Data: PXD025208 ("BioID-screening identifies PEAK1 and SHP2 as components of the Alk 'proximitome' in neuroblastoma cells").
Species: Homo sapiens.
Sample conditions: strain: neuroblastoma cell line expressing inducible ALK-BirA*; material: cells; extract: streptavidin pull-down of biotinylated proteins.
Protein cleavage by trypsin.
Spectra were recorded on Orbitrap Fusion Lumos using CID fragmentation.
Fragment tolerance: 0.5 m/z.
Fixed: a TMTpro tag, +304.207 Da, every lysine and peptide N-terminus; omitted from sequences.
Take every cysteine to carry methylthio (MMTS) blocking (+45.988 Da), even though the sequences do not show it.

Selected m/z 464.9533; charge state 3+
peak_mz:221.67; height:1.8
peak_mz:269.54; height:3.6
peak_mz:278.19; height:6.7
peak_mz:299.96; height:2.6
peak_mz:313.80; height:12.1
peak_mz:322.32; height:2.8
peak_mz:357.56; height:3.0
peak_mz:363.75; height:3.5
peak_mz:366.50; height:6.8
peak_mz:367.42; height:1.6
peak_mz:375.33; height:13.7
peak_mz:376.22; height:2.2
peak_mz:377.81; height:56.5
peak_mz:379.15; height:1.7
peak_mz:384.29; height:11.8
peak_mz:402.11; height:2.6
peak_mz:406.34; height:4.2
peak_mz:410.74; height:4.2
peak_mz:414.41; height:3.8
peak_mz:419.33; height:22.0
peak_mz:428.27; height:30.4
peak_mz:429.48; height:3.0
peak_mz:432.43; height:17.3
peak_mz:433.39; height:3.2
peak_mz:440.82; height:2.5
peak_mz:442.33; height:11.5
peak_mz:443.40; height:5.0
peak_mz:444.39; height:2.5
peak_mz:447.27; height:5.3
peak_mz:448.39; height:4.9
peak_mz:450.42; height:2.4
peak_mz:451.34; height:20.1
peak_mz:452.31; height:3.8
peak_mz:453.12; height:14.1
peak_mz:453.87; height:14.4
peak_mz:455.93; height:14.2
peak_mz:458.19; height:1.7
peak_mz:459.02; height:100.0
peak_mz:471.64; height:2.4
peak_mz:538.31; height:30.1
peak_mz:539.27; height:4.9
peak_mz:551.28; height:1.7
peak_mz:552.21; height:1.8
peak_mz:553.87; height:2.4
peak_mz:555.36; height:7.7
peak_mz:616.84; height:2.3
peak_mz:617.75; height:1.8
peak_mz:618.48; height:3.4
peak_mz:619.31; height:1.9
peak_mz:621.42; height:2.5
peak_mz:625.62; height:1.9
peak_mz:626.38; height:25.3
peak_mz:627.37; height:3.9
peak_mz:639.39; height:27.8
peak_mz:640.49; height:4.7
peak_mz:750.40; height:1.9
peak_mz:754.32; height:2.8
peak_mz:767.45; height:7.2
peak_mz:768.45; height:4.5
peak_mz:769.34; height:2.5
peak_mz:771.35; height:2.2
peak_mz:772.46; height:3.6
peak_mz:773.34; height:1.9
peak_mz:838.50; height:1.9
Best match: HIAQTSK, high
Mods: only the fixed ones
Calculated mass: 1391.8382 Da
Cleavages seen: 6 of 6
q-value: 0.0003
Residues whose order the peaks leave open: none
Annotation: b2++ = 278.19 | b3++ = 313.80 | y4-H2O++ = 375.33 | b4++ = 377.81 | y4++ = 384.29 | b5-H2O++ = 419.33 | b5++ = 428.27 | b1 = 442.33 | y1 = 451.34 | y1 iso1 = 452.31 | precursor-H2O+++ = 459.02 | y2 = 538.31 | y2 iso1 = 539.27 | b2 = 555.36 | y3-H2O = 621.42 | b3 = 626.38 | b3 iso1 = 627.37 | y3 = 639.39 | y3 iso1 = 640.49 | y4 = 767.45 | y4 iso1 = 768.45